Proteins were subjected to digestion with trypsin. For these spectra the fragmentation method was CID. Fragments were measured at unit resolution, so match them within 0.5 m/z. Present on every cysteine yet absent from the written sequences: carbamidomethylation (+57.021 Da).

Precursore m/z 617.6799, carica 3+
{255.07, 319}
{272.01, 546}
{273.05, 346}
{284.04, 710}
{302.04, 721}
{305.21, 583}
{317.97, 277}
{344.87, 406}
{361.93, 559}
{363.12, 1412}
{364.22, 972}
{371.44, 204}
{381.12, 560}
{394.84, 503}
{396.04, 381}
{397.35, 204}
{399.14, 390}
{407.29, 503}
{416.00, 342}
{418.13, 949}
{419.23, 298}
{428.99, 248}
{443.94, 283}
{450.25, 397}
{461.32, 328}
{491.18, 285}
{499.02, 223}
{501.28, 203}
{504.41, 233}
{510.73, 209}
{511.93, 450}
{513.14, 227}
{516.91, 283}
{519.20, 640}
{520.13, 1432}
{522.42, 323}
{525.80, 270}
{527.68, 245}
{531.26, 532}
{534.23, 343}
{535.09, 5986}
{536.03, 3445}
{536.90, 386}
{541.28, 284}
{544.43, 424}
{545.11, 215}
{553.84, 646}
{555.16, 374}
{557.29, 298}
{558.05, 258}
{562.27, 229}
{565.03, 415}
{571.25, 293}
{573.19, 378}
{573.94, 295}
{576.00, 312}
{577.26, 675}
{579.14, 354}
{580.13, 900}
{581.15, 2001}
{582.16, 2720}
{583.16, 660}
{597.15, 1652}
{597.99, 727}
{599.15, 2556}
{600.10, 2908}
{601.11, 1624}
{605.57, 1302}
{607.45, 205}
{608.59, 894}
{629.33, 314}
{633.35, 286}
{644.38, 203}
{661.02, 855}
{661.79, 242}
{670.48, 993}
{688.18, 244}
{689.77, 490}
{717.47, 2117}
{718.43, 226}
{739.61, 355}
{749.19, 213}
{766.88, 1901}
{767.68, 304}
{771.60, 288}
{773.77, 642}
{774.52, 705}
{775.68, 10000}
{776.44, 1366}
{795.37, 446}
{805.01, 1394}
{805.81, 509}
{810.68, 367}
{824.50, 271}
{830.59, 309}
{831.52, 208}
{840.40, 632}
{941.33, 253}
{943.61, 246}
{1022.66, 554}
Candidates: {"DGEPLPEGLLWLLLTGK": 0.99}
Formula: C87H139N19O25
Mass error: -0.6 ppm
Matched intensity: 24%
Cleavages seen: 10 of 16
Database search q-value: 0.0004
Interpreted peaks:
* 302.04 = b3
* 305.21 = y3
* 399.14 = b4
* 418.13 = y4
* 419.23 = y4 isotope
* 531.26 = y5
* 644.38 = y6
* 661.02 = b12++
* 670.48 = y12++
* 717.47 = b13++
* 775.68 = y14++
* 795.37 = b8
* 830.59 = y7
* 831.52 = y7 isotope
* 943.61 = y8